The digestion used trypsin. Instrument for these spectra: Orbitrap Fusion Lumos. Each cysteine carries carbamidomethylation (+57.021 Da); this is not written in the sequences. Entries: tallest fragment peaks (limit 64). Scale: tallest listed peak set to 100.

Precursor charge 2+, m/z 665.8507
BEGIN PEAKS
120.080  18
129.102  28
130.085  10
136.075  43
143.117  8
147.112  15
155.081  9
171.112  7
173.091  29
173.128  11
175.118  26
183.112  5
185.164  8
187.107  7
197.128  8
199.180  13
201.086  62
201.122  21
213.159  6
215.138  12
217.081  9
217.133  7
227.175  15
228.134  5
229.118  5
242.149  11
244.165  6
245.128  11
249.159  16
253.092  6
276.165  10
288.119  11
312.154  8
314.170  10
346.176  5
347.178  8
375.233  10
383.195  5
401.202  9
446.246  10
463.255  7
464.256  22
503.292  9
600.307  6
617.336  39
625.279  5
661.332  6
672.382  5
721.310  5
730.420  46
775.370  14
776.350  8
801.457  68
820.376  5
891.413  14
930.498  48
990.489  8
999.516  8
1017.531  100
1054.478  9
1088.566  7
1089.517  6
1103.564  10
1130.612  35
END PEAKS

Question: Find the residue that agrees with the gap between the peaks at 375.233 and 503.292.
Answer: The gap comes to 128.059. The residue that fits is glutamine (Q), residue mass 128.059.

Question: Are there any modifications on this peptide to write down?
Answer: None to report.

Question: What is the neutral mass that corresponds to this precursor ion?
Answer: With 1.00728 as the proton mass, (m/z − 1.00728) × 2 = 1329.687 Da.

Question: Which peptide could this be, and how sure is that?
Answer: AELSEALNQISR
Confidence: 0.99

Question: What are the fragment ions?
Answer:
| m/z | ion |
|---|---|
| 173.091 | a2 |
| 173.128 | int LS-28 |
| 175.118 | y1 |
| 183.112 | int LS-18 |
| 201.086 | b2 |
| 201.122 | int LS |
| 217.081 | int SE |
| 228.134 | int LN |
| 242.149 | int QI |
| 288.119 | int SEA |
| 314.170 | b3 |
| 375.233 | y3 |
| 383.195 | b4-18 |
| 401.202 | b4 |
| 503.292 | y4 |
| 600.307 | y5-17 |
| 617.336 | y5 |
| 730.420 | y6 |
| 801.457 | y7 |
| 930.498 | y8 |
| 999.516 | y9-18 |
| 1017.531 | y9 |
| 1130.612 | y10 |

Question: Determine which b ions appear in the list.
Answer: b2, b3 and b4.